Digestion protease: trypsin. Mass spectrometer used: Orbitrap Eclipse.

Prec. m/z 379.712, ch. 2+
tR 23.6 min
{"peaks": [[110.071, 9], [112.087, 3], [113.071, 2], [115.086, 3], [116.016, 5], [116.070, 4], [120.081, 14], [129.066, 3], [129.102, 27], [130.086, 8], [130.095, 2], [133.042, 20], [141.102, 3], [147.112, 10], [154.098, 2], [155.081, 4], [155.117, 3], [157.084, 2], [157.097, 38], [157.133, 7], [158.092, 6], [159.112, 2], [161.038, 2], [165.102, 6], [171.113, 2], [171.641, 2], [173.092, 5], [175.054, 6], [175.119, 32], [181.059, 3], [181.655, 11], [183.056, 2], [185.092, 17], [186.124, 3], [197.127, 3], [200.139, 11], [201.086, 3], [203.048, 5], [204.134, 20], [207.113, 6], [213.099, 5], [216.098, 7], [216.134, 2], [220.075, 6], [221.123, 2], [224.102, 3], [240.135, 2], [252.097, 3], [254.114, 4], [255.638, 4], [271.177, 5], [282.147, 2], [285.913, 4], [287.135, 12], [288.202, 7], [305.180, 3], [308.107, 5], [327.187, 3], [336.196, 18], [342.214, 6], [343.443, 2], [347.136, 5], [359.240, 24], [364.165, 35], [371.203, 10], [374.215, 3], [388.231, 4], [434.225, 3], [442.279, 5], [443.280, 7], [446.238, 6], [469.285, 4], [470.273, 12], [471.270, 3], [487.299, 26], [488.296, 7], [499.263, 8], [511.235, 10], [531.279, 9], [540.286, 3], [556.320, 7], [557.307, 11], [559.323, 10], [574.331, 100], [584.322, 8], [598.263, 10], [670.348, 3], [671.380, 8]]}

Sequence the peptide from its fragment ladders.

Neutral precursor mass: 757.409 Da, from m/z 379.712 at charge 2+.

y series, C-terminal residue first, counted from water plus a proton (19.018):
y1 175.119: +156.101 = R
y2 288.202: +113.083 = L/I
y3 359.240: +71.038 = A
y4 487.299: +128.059 = Q
y5 574.331: +87.032 = S
y6 671.380: +97.049 = P
Delta mass, final y ion to intact peptide (MH+): 87.04 = S

Peptide: SPSQALR | calculated mass: 757.408 Da. These steps cannot tell L from I.

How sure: near certain, 99%
Peak annotations: immonium R-NH3 112.09, a2 157.10, y1-NH3 158.09, y1 175.12, b2 185.09, internal SQ 216.10, b3-H2O 254.11, y2-NH3 271.18, internal SQA 287.14, y2 288.20, y6-H2O^2 327.19, y6^2 336.20, y3-NH3 342.21, y3 359.24, y4-H2O 469.29, y4-NH3 470.27, y4 487.30, y5-H2O 556.32, y5-NH3 557.31, y5 574.33, y6 671.38